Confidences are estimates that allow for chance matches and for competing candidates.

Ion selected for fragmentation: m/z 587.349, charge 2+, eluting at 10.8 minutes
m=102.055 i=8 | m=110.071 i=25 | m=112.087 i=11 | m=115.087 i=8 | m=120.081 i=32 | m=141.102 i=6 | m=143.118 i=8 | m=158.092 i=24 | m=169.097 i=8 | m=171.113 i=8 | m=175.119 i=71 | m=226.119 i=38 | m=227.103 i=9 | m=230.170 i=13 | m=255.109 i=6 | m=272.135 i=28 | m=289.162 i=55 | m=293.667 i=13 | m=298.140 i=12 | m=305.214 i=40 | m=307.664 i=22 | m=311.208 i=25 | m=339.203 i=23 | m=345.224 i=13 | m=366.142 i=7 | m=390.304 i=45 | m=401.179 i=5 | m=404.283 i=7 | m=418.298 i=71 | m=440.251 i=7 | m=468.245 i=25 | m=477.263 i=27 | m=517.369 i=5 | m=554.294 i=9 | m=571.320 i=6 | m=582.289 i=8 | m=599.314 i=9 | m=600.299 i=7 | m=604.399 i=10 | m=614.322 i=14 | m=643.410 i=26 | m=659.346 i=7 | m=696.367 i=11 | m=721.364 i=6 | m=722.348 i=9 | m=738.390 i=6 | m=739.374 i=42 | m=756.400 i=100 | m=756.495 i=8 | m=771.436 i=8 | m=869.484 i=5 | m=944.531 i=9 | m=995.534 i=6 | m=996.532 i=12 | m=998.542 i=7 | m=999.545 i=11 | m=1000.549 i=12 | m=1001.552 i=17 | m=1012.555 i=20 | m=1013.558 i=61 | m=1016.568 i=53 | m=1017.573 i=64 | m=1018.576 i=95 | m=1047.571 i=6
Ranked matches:
#1 (tmtpro)-IPAGLENR (very high, 98%)
Modified residues: a TMTpro tag on the N-terminus
Intensity explained: 47%
Cleavages seen: 6 of 7
Ion assignments:
m/z 102.055: imm. E
m/z 112.087: imm. R-NH3
m/z 158.092: y1-NH3+
m/z 175.119: y1+
m/z 226.119: int PAG
m/z 272.135: y2-NH3+
m/z 289.162: y2+
m/z 305.214: whole tag
m/z 339.203: int PAGL
m/z 390.304: a1+
m/z 401.179: y3-NH3+
m/z 418.298: b1+
m/z 468.245: int PAGLE
m/z 582.289: int PAGLEN
m/z 643.410: b4+
m/z 659.346: y6+
m/z 738.390: y7-H2O+
m/z 739.374: y7-NH3+
m/z 756.400: y7+
m/z 756.495: b5+

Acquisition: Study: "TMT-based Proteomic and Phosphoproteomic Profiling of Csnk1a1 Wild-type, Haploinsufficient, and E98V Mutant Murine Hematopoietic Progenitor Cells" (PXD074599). Organism of origin: Mus musculus. The study profiles the proteome and phosphoproteome of murine hematopoietic progenitor cells carrying different Csnk1a1 genotypes: wild type, heterozygous floxed, Cre-excised haploinsufficient (modelling del(5q) MDS) and the E98V point mutant. All genotypes were multiplexed with TMTpro 16-plex labelling, and the pooled peptides were high-pH fractionated, with phosphopeptides enriched for the phosphoproteome. The sample: material: hematopoietic progenitor cells; extract: total proteome; mixed genotypes: Csnk1a1 wild type, heterozygous floxed, haploinsufficient, E98V mutant; fraction: 28. For digestion, trypsin was used. Instrument: Orbitrap Exploris 480; fragmentation: HCD.